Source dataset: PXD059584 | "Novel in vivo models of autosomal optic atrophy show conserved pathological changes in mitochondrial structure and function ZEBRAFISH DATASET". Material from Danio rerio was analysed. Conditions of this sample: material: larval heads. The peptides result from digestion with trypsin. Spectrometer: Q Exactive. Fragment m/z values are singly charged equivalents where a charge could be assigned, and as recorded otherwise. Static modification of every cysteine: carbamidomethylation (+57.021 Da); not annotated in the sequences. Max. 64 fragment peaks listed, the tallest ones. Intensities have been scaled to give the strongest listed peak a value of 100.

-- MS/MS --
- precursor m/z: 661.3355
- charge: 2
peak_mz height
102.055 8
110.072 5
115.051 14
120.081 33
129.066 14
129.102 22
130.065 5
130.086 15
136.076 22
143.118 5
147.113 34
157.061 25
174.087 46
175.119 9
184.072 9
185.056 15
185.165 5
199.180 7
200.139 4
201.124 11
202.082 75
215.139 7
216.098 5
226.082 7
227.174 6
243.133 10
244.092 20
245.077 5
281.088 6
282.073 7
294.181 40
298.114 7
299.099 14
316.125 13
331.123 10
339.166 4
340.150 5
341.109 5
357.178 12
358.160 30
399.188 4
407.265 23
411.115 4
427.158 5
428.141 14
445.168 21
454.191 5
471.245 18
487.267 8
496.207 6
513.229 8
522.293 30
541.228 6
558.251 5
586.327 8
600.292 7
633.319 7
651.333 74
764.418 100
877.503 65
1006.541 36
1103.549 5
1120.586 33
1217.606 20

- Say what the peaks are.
  147.113  y1 +K
294.181  y2 +F
407.265  y3 +L
522.293  y4 +D
651.333  y5 +E
764.418  y6 +I
877.503  y7 +L
1006.541  y8 +E
1120.586  y9 +N
202.082  b2 +NS
316.125  b3 +N
445.168  b4 +E
558.251  b5 +L
129.102  y1-H2O
130.086  y1-NH3
633.319  y5-H2O
184.072  b2-H2O
185.056  b2-NH3
298.114  b3-H2O
299.099  b3-NH3
427.158  b4-H2O
428.141  b4-NH3
541.228  b5-NH3
174.087  a2
199.180  int(LI-CO)
215.139  int(EL-CO)
216.098  int(NE-CO)
226.082  int(NE-H2O)
227.174  int(LI)
243.133  int(EL)
244.092  int(NE)
245.077  int(ED)
331.123  int(SNE)
339.166  int(NEL-H2O)
340.150  int(IED-H2O)
357.178  int(NEL)
358.160  int(IED)
471.245  int(LIED)
102.055  Imm-E
120.081  Imm-F

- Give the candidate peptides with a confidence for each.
  NSNELIEDLFK (prob. 99%)

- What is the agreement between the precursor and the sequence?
  Since the calculated m/z is 661.3353, the error works out to +0.2 ppm.